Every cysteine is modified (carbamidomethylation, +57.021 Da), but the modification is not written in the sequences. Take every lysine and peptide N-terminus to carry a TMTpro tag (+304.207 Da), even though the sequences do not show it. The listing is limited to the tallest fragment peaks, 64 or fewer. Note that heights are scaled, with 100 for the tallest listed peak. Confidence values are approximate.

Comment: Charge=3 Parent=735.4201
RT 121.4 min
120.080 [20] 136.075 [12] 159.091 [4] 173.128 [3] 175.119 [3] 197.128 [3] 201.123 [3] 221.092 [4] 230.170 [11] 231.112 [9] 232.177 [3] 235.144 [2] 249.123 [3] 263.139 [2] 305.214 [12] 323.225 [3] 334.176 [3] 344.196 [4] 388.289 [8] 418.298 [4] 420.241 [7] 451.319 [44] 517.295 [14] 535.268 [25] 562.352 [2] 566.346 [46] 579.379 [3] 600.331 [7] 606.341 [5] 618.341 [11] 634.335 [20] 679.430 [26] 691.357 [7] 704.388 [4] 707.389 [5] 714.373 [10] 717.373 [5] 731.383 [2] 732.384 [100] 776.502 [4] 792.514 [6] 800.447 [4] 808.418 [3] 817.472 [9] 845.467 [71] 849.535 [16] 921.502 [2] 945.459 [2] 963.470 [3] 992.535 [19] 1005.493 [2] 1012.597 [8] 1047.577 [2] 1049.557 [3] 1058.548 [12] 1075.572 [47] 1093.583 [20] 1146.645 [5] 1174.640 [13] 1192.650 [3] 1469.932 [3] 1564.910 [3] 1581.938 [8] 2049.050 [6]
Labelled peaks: 451.319: y1 +K, 566.346: y2 +D, 679.430: y3 +L, 792.514: y4 +L, 849.535: y5 +G, 1012.597: y6 +Y, 517.295: b2 +PD, 618.341: b3 +T, 732.384: b4 +N, 845.467: b5 +I, 992.535: b6 +F, 1093.583: b7 +T, 1192.650: b8 +V, 600.331: b3-H2O, 714.373: b4-H2O, 1075.572: b7-H2O, 1174.640: b8-H2O, 704.388: a4, 817.472: a5, 173.128: int TV-CO, 201.123: int TV, 221.092: int YG, 231.112: int FT-H2O, 235.144: int VY-CO, 249.123: int FT, 263.139: int VY, 334.176: int YGL, 120.080: imm(F), 136.075: imm(Y), 305.214: whole tag
Assignment: PDTNIFTVYGLLDK, 90% or DPTNIFTVYGLLDK, 5%
Mods: only the fixed ones; Formula: C90[13C]14H164N18[15N]4O29; Calculated mass: 2203.2386 Da; Mass error: -0.0 ppm; Share of listed intensity explained: 75%; Bond coverage: 12 of 13; From protein: Melanotransferrin (Meltf, Q9R0R1); Residues: 631-644; Species: Mus musculus; Observed mass: 2203.238 Da; Residues the ladder does not order: P1-D2

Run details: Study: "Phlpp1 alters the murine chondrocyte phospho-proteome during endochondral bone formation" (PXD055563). Material from Mus musculus was analysed. Conditions of this sample: material: chondrocytes; extract: total protein (unenriched); fraction: 03. The proteins underwent trypsin digestion. Measurements were performed with Orbitrap Fusion Lumos as the instrument.